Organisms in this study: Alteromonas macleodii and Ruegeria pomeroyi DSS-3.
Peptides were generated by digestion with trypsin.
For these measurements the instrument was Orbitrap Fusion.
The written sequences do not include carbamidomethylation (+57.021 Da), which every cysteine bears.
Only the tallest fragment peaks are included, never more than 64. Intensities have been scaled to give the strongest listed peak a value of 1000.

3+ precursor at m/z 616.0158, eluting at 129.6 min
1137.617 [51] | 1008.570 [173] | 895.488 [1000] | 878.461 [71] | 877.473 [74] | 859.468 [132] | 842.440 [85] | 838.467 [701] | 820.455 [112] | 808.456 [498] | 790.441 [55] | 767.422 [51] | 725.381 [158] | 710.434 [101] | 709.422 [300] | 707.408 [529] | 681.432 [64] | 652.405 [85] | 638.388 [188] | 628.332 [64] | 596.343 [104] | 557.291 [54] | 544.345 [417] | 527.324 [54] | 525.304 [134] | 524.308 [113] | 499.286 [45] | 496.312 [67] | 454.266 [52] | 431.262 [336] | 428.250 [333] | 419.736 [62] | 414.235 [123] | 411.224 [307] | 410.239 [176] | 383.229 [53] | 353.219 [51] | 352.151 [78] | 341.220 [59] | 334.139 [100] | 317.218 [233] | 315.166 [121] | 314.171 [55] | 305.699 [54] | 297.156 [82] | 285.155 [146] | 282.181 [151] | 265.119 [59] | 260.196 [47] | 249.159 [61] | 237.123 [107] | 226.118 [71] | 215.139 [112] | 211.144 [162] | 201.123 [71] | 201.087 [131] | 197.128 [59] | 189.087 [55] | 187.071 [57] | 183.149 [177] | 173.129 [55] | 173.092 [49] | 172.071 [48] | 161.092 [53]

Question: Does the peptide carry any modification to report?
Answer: Negative.

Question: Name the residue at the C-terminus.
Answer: K, that is, lysine.

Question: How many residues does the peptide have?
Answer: Residues: 17.

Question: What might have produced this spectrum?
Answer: ADKLPLAEISTYLNGLK (99%)

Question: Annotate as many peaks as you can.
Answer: 161.092 [internal ST-CO], 172.071 [internal NG], 173.092 [internal AE-CO], 173.129 [internal IS-CO], 183.149 [internal LP-CO], 187.071 [b2], 189.087 [internal ST], 201.087 [internal AE], 201.123 [internal IS], 211.144 [internal LP], 237.123 [internal TY-CO], 260.196 [y2], 265.119 [internal TY], 282.181 [internal PLA], 285.155 [internal LNG], 297.156 [b3-H2O], 314.171 [internal LAE], 315.166 [b3], 317.218 [y3], 334.139 [internal STY-H2O], 352.151 [internal STY], 410.239 [b4-H2O], 411.224 [b4-NH3], 414.235 [y4-NH3], 419.736 [b8++], 428.250 [b4], 431.262 [y4], 454.266 [internal DKLP], 524.308 [internal PLAEI], 525.304 [b5], 527.324 [y5-NH3], 544.345 [y5], 638.388 [b6], 681.432 [a7], 707.408 [y6], 709.422 [b7], 790.441 [y7-H2O], 808.456 [y7], 820.455 [b8-H2O], 838.467 [b8], 877.473 [y8-H2O], 878.461 [y8-NH3], 895.488 [y8], 1008.570 [y9], 1137.617 [y10]

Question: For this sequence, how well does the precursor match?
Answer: The mass error is +0.4 ppm, as the calculated m/z is 616.0155.

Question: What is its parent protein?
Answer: Outer membrane lipoprotein carrier protein LolA, putative (SPO3415, Q5LMZ7, Ruegeria pomeroyi), residues 20 to 36.